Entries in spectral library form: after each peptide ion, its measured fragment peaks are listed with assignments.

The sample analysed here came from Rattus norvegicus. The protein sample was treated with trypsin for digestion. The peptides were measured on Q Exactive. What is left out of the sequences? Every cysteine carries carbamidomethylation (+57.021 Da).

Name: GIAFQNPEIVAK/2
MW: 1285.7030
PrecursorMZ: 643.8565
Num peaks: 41
120.080 60 imm F
129.102 26 y1-H2O
130.086 10 y1-NH3
136.075 12
143.118 100 a2
147.113 21 y1
165.102 10
171.112 91 b2
175.118 10
191.118 36 internal-AF-CO
197.129 10
201.122 8 y2-NH3
203.100 13
209.103 11
212.102 12 internal-NP
218.149 26 y2
219.112 15 internal-AF
227.102 18 internal-PE
231.096 10
242.149 65 b3
243.108 10 internal-QN
276.133 22 internal-FQ
317.216 25 y3
340.188 22 internal-PEI
341.147 11
430.305 16 y4
439.259 13
452.173 11
454.231 13 internal-NPEI
520.294 8
561.307 8
565.258 9
656.390 67 y6
770.436 51 y7
771.453 15
832.457 8
881.485 20
898.507 24
929.515 58
1045.557 18 y9
1116.601 17 y10
Assignment confidence: confident

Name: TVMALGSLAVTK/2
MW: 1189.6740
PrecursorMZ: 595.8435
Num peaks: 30
128.106 5
129.103 5 y1-H2O
147.113 3 y1
173.128 100 a2
175.090 12 internal-MA-CO
201.123 46 b2
203.085 11 internal-MA
230.150 3 y2-H2O
240.136 3 internal-LGS-H2O
248.162 12 y2
258.144 4 internal-LGS
272.159 3 internal-SLA
287.144 3
311.173 3
329.182 8 internal-ALGS
332.165 10 b3
347.231 8 y3
385.189 4 b4-H2O
403.202 5 b4
418.270 8 y4
428.247 3
442.270 3
531.350 2 y5
618.383 5 y6
644.337 4
675.398 27 y7
676.415 9
788.483 16 y8
859.532 16 y9
990.549 20 y10
Assignment confidence: confident

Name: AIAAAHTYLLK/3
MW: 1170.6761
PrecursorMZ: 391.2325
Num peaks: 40
120.081 15
129.103 29 y1-H2O
130.087 30 y1-NH3
136.076 20 imm Y
143.081 18 internal-AA
147.113 38 y1
149.023 70
157.133 100 a2
158.097 12
167.034 9
173.091 11
175.119 17
185.129 18 b2
199.180 12
209.102 10 internal-AH
215.139 6
239.114 6 internal-HT
243.132 8
260.199 23 y2
265.118 6 internal-TY
323.180 5
351.179 6 internal-AAAH
378.202 7 internal-TYL
387.728 8 y6++
388.161 5
452.231 6
502.326 6
504.296 15 b10-H2O++
515.259 8 internal-HTYL
586.297 5
597.275 11
615.287 13
632.330 12
637.400 15 y5
667.361 9
728.381 14
729.368 7
745.420 13
774.450 7 y6
845.483 7 y7
Assignment confidence: confident